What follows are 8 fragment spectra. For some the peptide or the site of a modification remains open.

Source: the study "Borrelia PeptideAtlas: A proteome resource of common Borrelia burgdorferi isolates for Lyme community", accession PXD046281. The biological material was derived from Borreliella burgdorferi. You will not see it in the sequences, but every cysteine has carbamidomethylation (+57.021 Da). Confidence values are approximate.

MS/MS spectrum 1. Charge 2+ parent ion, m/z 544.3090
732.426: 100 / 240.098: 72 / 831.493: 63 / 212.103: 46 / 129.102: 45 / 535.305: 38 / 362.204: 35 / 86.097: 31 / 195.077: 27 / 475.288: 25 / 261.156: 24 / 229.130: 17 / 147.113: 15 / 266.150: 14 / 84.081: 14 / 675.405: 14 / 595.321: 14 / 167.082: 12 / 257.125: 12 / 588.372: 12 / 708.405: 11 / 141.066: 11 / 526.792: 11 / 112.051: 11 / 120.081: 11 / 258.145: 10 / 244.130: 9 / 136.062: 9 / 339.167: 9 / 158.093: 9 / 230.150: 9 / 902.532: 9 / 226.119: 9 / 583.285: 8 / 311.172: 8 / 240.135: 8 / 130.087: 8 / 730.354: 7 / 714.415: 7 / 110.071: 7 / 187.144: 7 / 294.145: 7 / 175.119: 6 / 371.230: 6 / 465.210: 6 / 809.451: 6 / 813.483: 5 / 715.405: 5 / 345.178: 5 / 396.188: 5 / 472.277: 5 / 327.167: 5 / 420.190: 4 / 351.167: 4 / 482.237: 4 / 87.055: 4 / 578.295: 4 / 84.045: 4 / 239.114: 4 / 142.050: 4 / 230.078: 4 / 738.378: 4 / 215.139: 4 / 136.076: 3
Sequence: [+42.0106]-IEAKKNTNK (almost certain)
Explained intensity: 39% | Measured neutral mass: 1086.603 Da
Explained peaks: 147.113 [y1], 261.156 [y2], 362.204 [y3], 732.426 [y6], 129.102 [y1-H2O], 130.087 [y1-NH3], 244.130 [y2-NH3], 345.178 [y3-NH3], 714.415 [y6-H2O], 715.405 [y6-NH3], 708.405 [b6-H2O], 809.451 [b7-H2O], 535.305 [prec-H2O++], 84.045 [imm E-H2O], 84.081 [imm K-NH3], 86.097 [imm L/I], 87.055 [imm N]

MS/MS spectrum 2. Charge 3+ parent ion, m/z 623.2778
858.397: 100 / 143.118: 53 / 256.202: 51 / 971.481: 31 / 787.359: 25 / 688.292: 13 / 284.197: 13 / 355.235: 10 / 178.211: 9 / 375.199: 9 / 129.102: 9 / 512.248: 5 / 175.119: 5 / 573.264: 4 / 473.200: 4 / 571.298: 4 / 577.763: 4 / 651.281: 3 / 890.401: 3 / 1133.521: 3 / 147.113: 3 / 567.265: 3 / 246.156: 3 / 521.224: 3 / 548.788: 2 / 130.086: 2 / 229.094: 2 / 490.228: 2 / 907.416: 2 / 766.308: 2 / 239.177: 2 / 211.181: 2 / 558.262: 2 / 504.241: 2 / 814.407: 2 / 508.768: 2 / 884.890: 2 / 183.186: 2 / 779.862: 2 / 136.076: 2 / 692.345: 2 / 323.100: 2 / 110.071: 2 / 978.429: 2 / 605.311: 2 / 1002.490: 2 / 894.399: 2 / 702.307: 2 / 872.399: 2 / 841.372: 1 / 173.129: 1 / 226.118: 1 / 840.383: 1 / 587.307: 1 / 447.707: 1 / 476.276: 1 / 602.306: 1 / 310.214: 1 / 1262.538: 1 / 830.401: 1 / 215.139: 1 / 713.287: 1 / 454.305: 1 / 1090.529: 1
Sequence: no peptide assigned
Measured neutral mass: 1866.812 Da

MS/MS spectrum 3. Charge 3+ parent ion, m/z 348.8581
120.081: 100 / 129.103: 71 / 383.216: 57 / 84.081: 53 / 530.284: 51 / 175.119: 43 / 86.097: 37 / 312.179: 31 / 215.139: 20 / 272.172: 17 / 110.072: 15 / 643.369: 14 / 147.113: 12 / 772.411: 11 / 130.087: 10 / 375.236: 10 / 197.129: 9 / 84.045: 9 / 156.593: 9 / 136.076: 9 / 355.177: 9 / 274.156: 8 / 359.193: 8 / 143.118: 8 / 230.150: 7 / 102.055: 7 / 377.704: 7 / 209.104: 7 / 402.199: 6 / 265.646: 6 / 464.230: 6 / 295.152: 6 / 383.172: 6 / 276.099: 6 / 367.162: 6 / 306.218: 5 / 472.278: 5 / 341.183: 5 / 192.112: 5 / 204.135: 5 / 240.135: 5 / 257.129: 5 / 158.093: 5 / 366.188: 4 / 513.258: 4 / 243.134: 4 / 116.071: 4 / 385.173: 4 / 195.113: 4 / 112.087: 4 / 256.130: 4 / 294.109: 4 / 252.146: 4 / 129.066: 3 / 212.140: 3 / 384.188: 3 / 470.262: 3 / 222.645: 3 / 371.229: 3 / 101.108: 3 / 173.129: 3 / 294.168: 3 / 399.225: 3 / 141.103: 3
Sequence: [+42.0106]-TKEIFAHR with an M+1 precursor (highly likely)
Explained intensity: 66% | Measured neutral mass: 1043.552 Da (M+1 peak)
Explained peaks: 175.119 [y1], 312.179 [y2], 156.593 [y2++], 383.216 [y3], 192.112 [y3++], 530.284 [y4], 265.646 [y4++], 643.369 [y5], 772.411 [y6], 158.093 [y1-NH3], 294.168 [y2-H2O], 295.152 [y2-NH3], 366.188 [y3-NH3], 513.258 [y4-NH3], 257.129 [y4-NH3++], 377.704 [y6-H2O++], 116.071 [a1], 209.104 [internal AH], 215.139 [internal EI-CO], 243.134 [internal EI], 371.229 [internal KEI], 84.045 [imm E-H2O], 84.081 [imm K-NH3], 86.097 [imm L/I], 101.108 [imm K], 102.055 [imm E], 110.072 [imm H], 112.087 [imm R-NH3], 120.081 [imm F]

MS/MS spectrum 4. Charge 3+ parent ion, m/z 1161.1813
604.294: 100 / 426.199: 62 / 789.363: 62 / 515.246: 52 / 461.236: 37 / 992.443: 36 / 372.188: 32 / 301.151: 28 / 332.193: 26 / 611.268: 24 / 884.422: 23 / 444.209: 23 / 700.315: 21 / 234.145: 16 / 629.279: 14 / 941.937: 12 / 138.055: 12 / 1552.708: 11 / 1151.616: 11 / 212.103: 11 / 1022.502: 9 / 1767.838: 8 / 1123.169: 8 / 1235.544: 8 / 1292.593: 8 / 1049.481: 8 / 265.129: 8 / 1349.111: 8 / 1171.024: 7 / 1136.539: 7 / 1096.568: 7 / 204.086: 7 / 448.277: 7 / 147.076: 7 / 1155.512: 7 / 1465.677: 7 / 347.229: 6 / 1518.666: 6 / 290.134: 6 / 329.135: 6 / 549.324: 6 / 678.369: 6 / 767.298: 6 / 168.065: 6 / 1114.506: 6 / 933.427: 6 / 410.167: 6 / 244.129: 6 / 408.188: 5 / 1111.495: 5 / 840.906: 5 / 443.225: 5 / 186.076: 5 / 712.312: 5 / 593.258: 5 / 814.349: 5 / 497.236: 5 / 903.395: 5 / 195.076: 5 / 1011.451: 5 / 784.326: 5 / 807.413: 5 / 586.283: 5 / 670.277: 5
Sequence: NPSENNQNLENESQN[+0.9840]SKSSNQNSQEETTISK with an M+1 precursor (highly likely)
Explained intensity: 24% | Measured neutral mass: 3480.522 Da (M+1 peak)
Explained peaks: 234.145 [y2], 347.229 [y3], 448.277 [y4], 549.324 [y5], 678.369 [y6], 807.413 [y7], 1022.502 [y9], 1136.539 [y10], 1465.677 [y13], 1552.708 [y14], 840.906 [y15++], 1767.838 [y16], 884.422 [y16++], 941.937 [y17++], 1049.481 [y19++], 1171.024 [y21++], 1235.544 [y22++], 1349.111 [y24++], 212.103 [b2], 784.326 [b7], 1011.451 [b9], 933.427 [y17-NH3++], 1518.666 [y27-NH3++], 195.076 [b2-NH3], 410.167 [b4-H2O], 767.298 [b7-NH3], 670.277 [internal PSENNQ]

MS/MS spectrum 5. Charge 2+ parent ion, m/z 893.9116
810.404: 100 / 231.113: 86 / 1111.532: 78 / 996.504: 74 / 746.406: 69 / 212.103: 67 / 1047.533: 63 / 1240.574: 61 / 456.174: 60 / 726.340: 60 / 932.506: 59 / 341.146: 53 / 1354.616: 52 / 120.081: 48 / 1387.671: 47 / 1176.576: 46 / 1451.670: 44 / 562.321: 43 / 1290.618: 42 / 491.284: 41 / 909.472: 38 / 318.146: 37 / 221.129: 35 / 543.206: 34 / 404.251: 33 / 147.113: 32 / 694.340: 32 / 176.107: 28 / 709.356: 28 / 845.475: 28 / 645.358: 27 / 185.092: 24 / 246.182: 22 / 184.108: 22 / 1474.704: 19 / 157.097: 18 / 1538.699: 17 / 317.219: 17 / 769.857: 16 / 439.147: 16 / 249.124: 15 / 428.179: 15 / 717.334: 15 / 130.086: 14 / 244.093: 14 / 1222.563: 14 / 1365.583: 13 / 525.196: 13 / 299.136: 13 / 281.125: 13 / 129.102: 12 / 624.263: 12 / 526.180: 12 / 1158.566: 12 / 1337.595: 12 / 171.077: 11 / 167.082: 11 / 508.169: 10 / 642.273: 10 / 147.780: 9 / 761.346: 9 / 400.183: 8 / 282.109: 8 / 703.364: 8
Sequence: FTSPNEDSVTM[+15.9949]ASSAVK (almost certain)
Explained intensity: 92% | Measured neutral mass: 1785.809 Da
Explained peaks: 147.113 [y1], 246.182 [y2], 317.219 [y3], 404.251 [y4], 491.284 [y5], 562.321 [y6], 709.356 [y7], 810.404 [y8], 909.472 [y9], 996.504 [y10], 1111.532 [y11], 1240.574 [y12], 1354.616 [y13], 1451.670 [y14], 726.340 [y14++], 1538.699 [y15], 769.857 [y15++], 249.124 [b2], 129.102 [y1-H2O], 130.086 [y1-NH3], 645.358 [y7-CH4SO], 746.406 [y8-CH4SO], 845.475 [y9-CH4SO], 932.506 [y10-CH4SO], 1047.533 [y11-CH4SO], 1176.576 [y12-CH4SO], 1222.563 [y12-H2O], 1290.618 [y13-CH4SO], 1337.595 [y13-NH3], 1387.671 [y14-CH4SO], 694.340 [y14-CH4SO++], 717.334 [y14-H2O++], 1474.704 [y15-CH4SO], 761.346 [y15-NH3++], 231.113 [b2-H2O], 318.146 [b3-H2O], 221.129 [a2], 157.097 [internal SP-CO], 167.082 [internal SP-H2O], 184.108 [internal PN-CO], 185.092 [internal SP], 212.103 [internal PN], 244.093 [internal NE], 281.125 [internal SPN-H2O], 299.136 [internal SPN], 341.146 [internal PNE], 400.183 [internal TSPN], 428.179 [internal SPNE], 456.174 [internal PNED], 543.206 [internal PNEDS], 642.273 [internal PNEDSV], 120.081 [imm F]

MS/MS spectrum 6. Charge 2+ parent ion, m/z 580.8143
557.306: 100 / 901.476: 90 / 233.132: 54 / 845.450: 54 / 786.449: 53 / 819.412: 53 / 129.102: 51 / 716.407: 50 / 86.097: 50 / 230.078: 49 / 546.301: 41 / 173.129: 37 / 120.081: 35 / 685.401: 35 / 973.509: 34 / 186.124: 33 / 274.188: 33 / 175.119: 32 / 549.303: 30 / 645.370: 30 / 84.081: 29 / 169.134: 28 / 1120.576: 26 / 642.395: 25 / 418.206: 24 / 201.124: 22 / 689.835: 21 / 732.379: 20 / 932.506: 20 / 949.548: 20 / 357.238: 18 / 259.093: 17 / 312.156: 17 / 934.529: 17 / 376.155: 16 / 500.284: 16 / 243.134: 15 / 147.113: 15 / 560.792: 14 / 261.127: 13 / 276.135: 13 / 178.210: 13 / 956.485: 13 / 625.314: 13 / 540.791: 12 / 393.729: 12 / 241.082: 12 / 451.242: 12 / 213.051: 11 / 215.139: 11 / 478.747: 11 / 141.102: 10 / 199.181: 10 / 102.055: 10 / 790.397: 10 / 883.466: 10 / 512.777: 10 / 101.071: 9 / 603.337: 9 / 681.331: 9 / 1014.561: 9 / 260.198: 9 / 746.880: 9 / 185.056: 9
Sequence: no confident match
Measured neutral mass: 1159.614 Da

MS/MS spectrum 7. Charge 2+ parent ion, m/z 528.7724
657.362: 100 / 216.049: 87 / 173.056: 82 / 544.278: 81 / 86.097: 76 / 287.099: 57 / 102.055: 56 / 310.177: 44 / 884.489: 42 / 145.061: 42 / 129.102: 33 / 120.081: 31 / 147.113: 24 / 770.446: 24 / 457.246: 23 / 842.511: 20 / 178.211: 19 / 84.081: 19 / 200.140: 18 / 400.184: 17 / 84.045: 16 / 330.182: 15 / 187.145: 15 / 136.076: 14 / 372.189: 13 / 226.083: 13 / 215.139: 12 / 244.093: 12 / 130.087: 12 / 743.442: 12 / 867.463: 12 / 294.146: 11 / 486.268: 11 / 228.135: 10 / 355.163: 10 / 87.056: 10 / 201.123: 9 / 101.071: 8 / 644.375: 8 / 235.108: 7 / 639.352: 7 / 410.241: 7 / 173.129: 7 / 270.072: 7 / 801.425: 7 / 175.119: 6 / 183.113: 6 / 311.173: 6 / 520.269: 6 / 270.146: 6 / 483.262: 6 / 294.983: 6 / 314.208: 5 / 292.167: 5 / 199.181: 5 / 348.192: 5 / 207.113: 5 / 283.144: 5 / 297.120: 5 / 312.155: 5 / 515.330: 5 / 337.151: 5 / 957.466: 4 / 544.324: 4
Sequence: [+42.0106]-EN[+0.9840]ILSFYK (about even); else [+42.0106]-ENILSFYK with an M+1 precursor (less likely)
The extra dalton could be deamidation or an isotope peak.
Measured neutral mass: 1055.530 Da
Explained peaks for the leading candidate: 147.113 [y1], 310.177 [y2], 457.246 [y3], 544.278 [y4], 657.362 [y5], 770.446 [y6], 129.102 [y1-H2O], 130.087 [y1-NH3], 292.167 [y2-H2O], 639.352 [y5-H2O], 867.463 [y7-H2O], 314.208 [internal ILS], 330.182 [internal LSF-H2O], 348.192 [internal LSF], 84.045 [imm E-H2O], 84.081 [imm K-NH3], 86.097 [imm L/I], 102.055 [imm E], 120.081 [imm F], 136.076 [imm Y]

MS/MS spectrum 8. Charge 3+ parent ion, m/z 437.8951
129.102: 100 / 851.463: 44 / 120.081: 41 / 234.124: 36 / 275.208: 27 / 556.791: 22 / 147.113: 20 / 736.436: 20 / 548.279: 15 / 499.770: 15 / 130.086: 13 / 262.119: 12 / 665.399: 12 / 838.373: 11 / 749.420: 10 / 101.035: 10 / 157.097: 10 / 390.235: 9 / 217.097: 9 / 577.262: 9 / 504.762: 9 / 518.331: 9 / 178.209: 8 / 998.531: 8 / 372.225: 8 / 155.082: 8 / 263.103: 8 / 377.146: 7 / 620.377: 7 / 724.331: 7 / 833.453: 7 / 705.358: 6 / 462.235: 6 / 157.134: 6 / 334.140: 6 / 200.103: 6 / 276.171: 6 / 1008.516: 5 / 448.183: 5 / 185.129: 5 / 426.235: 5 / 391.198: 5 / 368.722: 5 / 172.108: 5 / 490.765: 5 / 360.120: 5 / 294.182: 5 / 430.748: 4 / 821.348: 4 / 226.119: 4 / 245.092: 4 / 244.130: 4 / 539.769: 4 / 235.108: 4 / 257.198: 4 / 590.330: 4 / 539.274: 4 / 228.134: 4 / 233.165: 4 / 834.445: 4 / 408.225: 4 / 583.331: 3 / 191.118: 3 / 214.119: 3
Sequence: [+42.0106]-GVNFDAFKDKK with an M+1 precursor (highly likely)
Explained intensity: 73% | Measured neutral mass: 1310.663 Da (M+1 peak)
Explained peaks: 147.113 [y1], 275.208 [y2], 390.235 [y3], 518.331 [y4], 665.399 [y5], 736.436 [y6], 368.722 [y6++], 851.463 [y7], 426.235 [y7++], 998.531 [y8], 499.770 [y8++], 556.791 [y9++], 129.102 [y1-H2O], 130.086 [y1-NH3], 257.198 [y2-H2O], 372.225 [y3-H2O], 833.453 [y7-H2O], 490.765 [y8-H2O++], 548.279 [y9-NH3++], 214.119 [internal VN], 234.124 [internal NF-CO], 235.108 [internal FD-CO], 244.130 [internal KD], 262.119 [internal NF], 263.103 [internal FD], 276.171 [internal FK], 334.140 [internal FDA], 377.146 [internal NFD], 391.198 [internal FKD], 448.183 [internal NFDA], 462.235 [internal DAFK], 120.081 [imm F], 834.445 [y7-H2O 13C]